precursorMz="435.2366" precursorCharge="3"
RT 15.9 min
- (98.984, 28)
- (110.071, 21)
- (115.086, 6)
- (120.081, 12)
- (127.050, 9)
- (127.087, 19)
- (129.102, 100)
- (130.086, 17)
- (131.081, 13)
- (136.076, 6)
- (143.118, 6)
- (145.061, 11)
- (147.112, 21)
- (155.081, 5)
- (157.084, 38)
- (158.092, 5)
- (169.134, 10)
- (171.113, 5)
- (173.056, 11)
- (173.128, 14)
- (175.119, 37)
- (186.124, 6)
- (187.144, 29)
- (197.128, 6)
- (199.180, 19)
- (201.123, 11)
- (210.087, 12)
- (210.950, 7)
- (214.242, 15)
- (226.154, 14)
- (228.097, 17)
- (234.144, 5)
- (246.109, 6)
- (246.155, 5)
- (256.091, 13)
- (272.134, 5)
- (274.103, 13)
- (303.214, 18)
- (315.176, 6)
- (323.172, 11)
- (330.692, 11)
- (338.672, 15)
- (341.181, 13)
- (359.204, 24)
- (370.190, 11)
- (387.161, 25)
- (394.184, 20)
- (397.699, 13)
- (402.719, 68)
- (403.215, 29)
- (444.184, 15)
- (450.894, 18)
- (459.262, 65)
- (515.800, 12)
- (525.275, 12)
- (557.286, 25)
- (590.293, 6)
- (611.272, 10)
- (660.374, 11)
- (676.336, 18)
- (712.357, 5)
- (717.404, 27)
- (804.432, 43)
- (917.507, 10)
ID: DGTILSGGGKDRK
Probability: 99%
Lower-ranked matches: none in contention
Modifications: none
Calculated mass: 1302.6892 Da
Matched intensity: 43%
Backbone bonds with an ion: 8 of 12
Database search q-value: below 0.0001
Source protein: Echinoderm microtubule-associated protein-like 2 (DPMN_101980, A0A9D4LKE9)
Residues: 479-491
Neutral mass: 1302.688 Da
Order not shown by the fragments: D1-G2, G8-D11
Fragment assignments: {"129.102": "y1-H2O", "402.719": "y8++", "459.262": "y9++", "804.432": "y8", "717.404": "y7", "359.204": "y7++", "147.112": "y1", "303.214": "y2", "130.086": "y1-NH3", "256.091": "b3-H2O", "274.103": "b3", "515.800": "y10++", "330.692": "y6++", "145.061": "a2", "660.374": "y6", "173.056": "b2", "917.507": "y9", "246.109": "a3"}

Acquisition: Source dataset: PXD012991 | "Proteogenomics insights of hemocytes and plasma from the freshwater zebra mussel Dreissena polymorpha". The sample material stems from Dreissena polymorpha. Cleavage enzyme: trypsin. Acquisition instrument: Q Exactive.